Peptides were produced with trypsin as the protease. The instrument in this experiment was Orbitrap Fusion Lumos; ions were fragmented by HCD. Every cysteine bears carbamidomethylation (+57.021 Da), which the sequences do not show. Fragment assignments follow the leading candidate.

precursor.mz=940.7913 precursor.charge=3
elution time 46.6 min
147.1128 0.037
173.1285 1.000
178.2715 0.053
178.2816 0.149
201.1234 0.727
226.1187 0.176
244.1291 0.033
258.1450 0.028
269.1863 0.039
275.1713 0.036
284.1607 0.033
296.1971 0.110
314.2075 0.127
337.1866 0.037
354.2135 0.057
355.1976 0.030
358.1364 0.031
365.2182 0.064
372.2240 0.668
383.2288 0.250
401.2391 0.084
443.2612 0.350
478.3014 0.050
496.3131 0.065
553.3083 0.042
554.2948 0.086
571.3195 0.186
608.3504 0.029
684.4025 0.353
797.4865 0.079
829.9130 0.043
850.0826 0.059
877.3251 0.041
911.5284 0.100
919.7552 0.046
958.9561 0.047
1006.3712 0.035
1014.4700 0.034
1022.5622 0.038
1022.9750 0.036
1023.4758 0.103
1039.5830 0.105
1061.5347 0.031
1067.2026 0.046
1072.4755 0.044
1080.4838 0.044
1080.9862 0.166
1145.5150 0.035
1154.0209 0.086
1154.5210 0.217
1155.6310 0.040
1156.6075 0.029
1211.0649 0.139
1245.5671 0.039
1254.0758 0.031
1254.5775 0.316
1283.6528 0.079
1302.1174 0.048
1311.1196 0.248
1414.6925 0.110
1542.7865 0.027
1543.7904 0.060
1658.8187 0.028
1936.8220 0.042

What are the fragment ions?
147.1128: y_1 +K | 275.1713: y_2 +Q | 372.2240: y_3 +P | 443.2612: y_4 +A | 571.3195: y_5 +Q | 684.4025: y_6 +I | 797.4865: y_7 +I | 911.5284: y_8 +N | 1039.5830: y_9 +Q | 1283.6528: y_11 +ED | 1414.6925: y_12 +M | 1542.7865: y_13 +K | 1022.9750: y_17²⁺ | 1080.4838: y_18²⁺ +D | 1154.0209: y_19²⁺ +F | 1254.0758: y_21²⁺ +SL | 201.1234: b_2 +TV | 314.2075: b_3 +L | 401.2391: b_4 +S | 258.1450: y_2-NH3 | 354.2135: y_3-H2O | 355.1976: y_3-NH3 | 554.2948: y_5-NH3 | 1022.5622: y_9-NH3 | 1014.4700: y_17-NH3²⁺ | 1245.5671: y_21-NH3²⁺ | 1302.1174: y_22-NH3²⁺ | 296.1971: b_3-H2O | 383.2288: b_4-H2O | 496.3131: b_5-H2O | 173.1285: a_2 | 226.1187: int(PQ) | 244.1291: int(DK) | 358.1364: int(DQN) | 1154.5210: y_19²⁺ M+1

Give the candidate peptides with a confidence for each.
TVLSLFDEEEDKMEDQNIIQAPQK
Assignment confidence: firm

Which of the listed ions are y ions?
y1, y2, y3, y4, y5, y6, y7, y8, y9, y11, y12, y13, y17, y18, y19 and y21.

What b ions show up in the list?
b2, b3 and b4.